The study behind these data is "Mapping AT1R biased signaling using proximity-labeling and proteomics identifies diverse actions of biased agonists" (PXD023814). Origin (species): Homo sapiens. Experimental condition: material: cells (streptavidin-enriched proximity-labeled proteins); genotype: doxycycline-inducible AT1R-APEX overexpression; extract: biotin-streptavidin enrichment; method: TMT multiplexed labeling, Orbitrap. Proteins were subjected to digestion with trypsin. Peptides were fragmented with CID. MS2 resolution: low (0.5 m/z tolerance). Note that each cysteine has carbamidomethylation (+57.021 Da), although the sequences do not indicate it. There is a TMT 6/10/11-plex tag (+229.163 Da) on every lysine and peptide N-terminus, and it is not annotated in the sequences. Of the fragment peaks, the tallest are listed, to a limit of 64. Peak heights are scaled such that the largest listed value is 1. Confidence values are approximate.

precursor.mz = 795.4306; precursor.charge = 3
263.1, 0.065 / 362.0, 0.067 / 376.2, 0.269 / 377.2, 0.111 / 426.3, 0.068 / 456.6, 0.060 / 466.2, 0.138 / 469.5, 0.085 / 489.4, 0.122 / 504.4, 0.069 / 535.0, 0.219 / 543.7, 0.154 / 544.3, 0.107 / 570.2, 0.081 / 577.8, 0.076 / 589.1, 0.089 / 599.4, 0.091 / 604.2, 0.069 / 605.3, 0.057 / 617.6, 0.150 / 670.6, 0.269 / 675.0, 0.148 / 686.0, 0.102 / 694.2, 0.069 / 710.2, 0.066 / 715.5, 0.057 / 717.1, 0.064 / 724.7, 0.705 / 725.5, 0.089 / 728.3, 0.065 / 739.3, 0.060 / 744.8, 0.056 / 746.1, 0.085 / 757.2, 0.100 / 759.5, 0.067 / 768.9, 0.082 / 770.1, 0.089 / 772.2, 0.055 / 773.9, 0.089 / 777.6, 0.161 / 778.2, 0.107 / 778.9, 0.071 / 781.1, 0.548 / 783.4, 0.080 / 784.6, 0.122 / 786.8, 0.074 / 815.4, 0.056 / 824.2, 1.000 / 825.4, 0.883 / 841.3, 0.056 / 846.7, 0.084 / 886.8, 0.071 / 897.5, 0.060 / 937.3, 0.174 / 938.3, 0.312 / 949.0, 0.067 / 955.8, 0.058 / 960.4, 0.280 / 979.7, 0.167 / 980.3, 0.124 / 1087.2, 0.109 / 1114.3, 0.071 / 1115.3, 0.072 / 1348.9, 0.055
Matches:
1. LILSETSIFDVLPNFFYH	0.90
Modifications: only the fixed ones; Calculated mass: 2383.2667 Da; Error: +1.4 ppm; Bonds covered: 6 of 17; Protein's organism: Homo sapiens; Specificity: one end was not made by the enzyme; Order not fixed by the main ion series: L1-F9, P13-F15, F16-Y17
Annotated peaks:
- y3, 466.2
- b9 2+, 617.6
- b10 2+, 675.0
- y5-NH3, 710.2
- b11-H2O 2+, 715.5
- b11 2+, 724.7
- b12 2+, 781.1
- y6, 824.2
- y7, 937.3
- b15 2+, 960.4
- b17 2+, 1115.3